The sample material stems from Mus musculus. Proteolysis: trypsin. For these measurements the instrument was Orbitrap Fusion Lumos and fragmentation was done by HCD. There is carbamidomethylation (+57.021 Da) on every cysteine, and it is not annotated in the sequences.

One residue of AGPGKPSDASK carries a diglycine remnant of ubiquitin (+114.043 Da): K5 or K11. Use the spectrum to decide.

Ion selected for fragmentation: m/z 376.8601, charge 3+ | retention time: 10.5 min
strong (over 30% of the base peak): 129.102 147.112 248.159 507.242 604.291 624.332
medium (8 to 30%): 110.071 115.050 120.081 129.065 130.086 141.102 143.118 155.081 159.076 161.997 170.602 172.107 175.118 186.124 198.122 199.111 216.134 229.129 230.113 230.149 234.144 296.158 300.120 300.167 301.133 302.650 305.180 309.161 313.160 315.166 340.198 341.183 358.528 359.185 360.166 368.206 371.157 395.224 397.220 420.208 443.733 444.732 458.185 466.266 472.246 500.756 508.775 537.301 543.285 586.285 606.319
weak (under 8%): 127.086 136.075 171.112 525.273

The position is K5, as in AGPGK[+114.0429]PSDASK. The signal assigned to y1 at 147.112, y5 at 507.242 and y6 at 604.291 is compatible with K5 and not with K11.

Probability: 99%
Fragment matches:
y1 +K: 147.112
y2 +S: 234.144
y3 +A: 305.180
y4 +D: 420.208
y5 +S: 507.242
y6 +P: 604.291
y6++: 302.650
y9++ +PGK[+114.0429]: 500.756
b2 +AG: 129.065
b5 +PGK[+114.0429]: 525.273
y1-H2O: 129.102
y1-NH3: 130.086
y2-H2O: 216.134
y6-H2O: 586.285
a3: 198.122
int. PSD: 300.120
int. PSDA: 371.157
int. PGK[+114.0429]: 397.220
int. PSDAS: 458.185